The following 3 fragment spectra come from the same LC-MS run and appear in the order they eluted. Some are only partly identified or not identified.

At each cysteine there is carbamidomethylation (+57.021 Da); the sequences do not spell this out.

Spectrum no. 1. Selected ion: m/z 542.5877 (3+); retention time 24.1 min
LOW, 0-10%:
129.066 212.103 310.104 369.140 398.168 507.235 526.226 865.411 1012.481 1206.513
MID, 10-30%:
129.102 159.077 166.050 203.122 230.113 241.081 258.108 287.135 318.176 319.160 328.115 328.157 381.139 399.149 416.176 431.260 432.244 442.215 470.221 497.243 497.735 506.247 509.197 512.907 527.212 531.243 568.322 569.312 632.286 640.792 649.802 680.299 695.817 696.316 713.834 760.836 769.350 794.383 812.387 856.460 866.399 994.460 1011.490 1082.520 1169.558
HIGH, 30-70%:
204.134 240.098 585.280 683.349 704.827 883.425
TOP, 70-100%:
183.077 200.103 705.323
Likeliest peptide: AQQESAQAENHLN[Deamidated]GK
Confidence: 0.60
Not ruled out: AQQESAQAEN[Deamidated]HLNGK (0.40)
The site of the modification is ambiguous.
Species: Homo sapiens; Precursor neutral mass: 1624.741 Da
Matched peaks (best match): 129.10 = y1-H2O, 159.08 = int(SA), 183.08 = b2-NH3, 200.10 = b2, 204.13 = y2, 230.11 = int(QE-CO), 240.10 = int(QE-H2O), 258.11 = int(QE), 287.14 = int(SAQ), 319.16 = y3, 328.16 = b3, 416.18 = int(QESA), 432.24 = y4, 442.22 = y8^2, 497.24 = y9-H2O^2, 497.74 = y9-NH3^2, 506.25 = y9^2, 526.23 = b5-H2O, 527.21 = b5-NH3, 569.31 = y5, 585.28 = y11^2, 640.79 = y12-H2O^2, 649.80 = y12^2, 683.35 = y6, 704.83 = y13-H2O^2, 705.32 = y13-NH3^2, 713.83 = y13^2, 769.35 = y14-NH3^2, 794.38 = y7-H2O, 812.39 = y7, 865.41 = y8-H2O, 866.40 = y8-NH3, 883.43 = y8, 994.46 = y9-NH3, 1011.49 = y9, 1082.52 = y10, 1169.56 = y11

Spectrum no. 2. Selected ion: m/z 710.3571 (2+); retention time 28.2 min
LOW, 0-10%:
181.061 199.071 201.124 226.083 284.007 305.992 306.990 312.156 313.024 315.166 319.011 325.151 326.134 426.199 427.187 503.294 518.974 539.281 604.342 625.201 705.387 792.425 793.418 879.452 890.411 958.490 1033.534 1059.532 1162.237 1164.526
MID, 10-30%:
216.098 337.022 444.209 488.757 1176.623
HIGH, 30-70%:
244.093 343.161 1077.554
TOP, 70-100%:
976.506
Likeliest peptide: NEVTPSSTTASVAR
Confidence: 0.99
Species: Homo sapiens; Precursor neutral mass: 1418.700 Da; Residues whose order the peaks leave open: N1-E2, A10-R14
Matched peaks: 201.12 = int(VT), 216.10 = a2, 226.08 = b2-H2O, 244.09 = b2, 315.17 = a3, 325.15 = b3-H2O, 326.13 = b3-NH3, 343.16 = b3, 426.20 = b4-H2O, 427.19 = b4-NH3, 444.21 = b4, 488.76 = y10^2, 503.29 = y5, 539.28 = y11^2, 604.34 = y6, 705.39 = y7, 792.43 = y8, 879.45 = y9, 958.49 = y10-H2O, 976.51 = y10, 1077.55 = y11, 1176.62 = y12

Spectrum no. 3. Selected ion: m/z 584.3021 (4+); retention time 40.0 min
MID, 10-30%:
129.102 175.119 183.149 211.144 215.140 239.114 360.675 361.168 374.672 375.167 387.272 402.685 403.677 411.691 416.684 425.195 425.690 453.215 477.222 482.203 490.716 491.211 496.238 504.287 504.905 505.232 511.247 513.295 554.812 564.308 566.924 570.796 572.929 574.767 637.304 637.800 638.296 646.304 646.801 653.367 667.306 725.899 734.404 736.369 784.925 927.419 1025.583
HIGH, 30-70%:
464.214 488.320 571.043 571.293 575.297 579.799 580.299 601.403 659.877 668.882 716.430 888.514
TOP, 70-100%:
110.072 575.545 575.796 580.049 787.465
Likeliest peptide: QDKEQHTMPLTHTADITVLR
Confidence: 0.99
Species: Homo sapiens; Precursor neutral mass: 2333.179 Da; Residues whose order the peaks leave open: Q1-H6, P9-T11, V18-L19
Matched peaks: 110.07 = Imm-H, 175.12 = y1, 183.15 = int(PL-CO), 211.14 = int(PL), 215.14 = int(LT), 239.11 = int(HT), 374.67 = b6-H2O^2, 375.17 = b6-NH3^2, 387.27 = y3, 425.20 = b7-H2O^2, 425.69 = b7-NH3^2, 488.32 = y4, 490.72 = b8-H2O^2, 491.21 = b8-NH3^2, 504.29 = y9-H2O^2, 513.30 = y9^2, 554.81 = y10-H2O^2, 579.80 = precursor-H2O^4, 580.05 = precursor-NH3^4, 580.30 = precursor-NH3^4 M+1, 601.40 = y5, 646.30 = b11-H2O^2, 646.80 = b11-NH3^2, 659.88 = y12-H2O^2, 668.88 = y12^2, 716.43 = y6, 734.40 = y13^2, 784.93 = y14^2, 787.47 = y7, 888.51 = y8, 1025.58 = y9

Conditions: The sample was prepared from Homo sapiens. Protein cleavage by trypsin. Fragmentation by HCD.